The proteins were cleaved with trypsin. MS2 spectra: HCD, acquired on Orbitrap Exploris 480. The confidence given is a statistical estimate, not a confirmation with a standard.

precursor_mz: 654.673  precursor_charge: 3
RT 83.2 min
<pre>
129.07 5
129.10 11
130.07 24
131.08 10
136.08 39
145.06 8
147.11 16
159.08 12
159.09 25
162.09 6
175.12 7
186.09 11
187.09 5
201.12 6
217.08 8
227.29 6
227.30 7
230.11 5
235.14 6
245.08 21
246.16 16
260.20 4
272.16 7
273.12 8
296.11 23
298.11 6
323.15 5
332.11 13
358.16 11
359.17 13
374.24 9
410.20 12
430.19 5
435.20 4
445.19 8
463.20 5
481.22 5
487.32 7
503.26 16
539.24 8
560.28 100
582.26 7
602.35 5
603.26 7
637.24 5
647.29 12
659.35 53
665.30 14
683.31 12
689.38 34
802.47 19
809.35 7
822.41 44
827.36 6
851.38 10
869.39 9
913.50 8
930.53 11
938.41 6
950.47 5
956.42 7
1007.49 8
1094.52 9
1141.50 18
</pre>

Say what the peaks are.
129.10 y1-H2O
131.08 a2
147.11 y1
159.08 b2
260.20 y2
272.16 b3
374.24 y3
487.32 y4
602.35 y5
603.26 b6
689.38 y6
802.47 y7
913.50 y8-NH3
930.53 y8

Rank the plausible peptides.
SAISEDLSTQQISDINLK
Posterior probability: 99%

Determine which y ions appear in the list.
y1, y2, y3, y4, y5, y6, y7 and y8.

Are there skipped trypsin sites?
Zero.

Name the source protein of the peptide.
Pre-mRNA-processing protein 40A (PRP40A, B6EUA9), residues 708 to 725 (not unique: other genes encoding it, 2).

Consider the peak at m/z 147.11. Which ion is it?
mz=147.11; ion=y1; description=the last residue (K), charge 1+